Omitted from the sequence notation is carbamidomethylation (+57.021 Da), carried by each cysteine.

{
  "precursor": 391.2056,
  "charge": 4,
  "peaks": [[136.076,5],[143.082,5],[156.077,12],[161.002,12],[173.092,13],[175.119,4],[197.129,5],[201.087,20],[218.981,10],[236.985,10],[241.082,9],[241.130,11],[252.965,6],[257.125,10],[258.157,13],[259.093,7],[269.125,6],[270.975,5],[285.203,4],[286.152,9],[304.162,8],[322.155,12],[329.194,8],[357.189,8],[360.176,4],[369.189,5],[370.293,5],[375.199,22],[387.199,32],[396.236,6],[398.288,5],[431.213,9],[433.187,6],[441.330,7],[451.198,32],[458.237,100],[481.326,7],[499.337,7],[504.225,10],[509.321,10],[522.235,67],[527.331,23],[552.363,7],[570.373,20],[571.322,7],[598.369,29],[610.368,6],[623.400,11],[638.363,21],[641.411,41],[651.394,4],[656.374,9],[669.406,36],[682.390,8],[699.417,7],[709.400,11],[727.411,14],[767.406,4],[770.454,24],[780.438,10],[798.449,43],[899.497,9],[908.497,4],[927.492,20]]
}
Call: RKIEAAEEIAERM[Oxidation]
Assignment confidence: near certain, 99%
Competing matches: -
PTMs: oxidation on M13
Theoretical neutral mass: 1560.7930 Da
Precursor mass error: +0.2 ppm
Intensity explained: 63%
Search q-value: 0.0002
Protein match: Mitochondrial prohibitin complex protein 1 (phb-1, Q9BKU4)
Protein positions: 242-254
Organism: Caenorhabditis elegans
Precursor neutral mass: 1560.793 Da
Cleavage: one end was not made by the enzyme
Order not shown by the fragments: R1-K2, R12-M13
Explained peaks: 458.237: y4-CH4SO, 522.235: y4, 798.449: b7, 641.411: a6, 669.406: b6, 387.199: y3-CH4SO, 451.198: y3, 598.369: b5, 770.454: a7, 527.331: b4, 570.373: a5, 927.492: b8, 258.157: y2-CH4SO, 322.155: y2, 504.225: y4-H2O, 780.438: b7-H2O, 509.321: b4-H2O, 899.497: a8, 357.189: internal AER, 571.322: y5-CH4SO, 499.337: a4, 433.187: y3-H2O, 398.288: b3, 370.293: a3, 285.203: b2, 651.394: b6-H2O

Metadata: Organism(s): Caenorhabditis elegans. Sample details: strain: syp-4::ha(ie29); gfp::cosa-1(meIs8); genotype: HA-tagged SYP-4, GFP-tagged COSA-1; material: meiotic nuclei from germline; time: young adult (48 hours after L1); medium: peptone-enriched nematode growth medium with E. coli OP50; treatment: bait: anti-HA antibody (SYP-4::HA); extract: anti-HA immunoprecipitation, in-gel digestion. The protease used was chymotrypsin.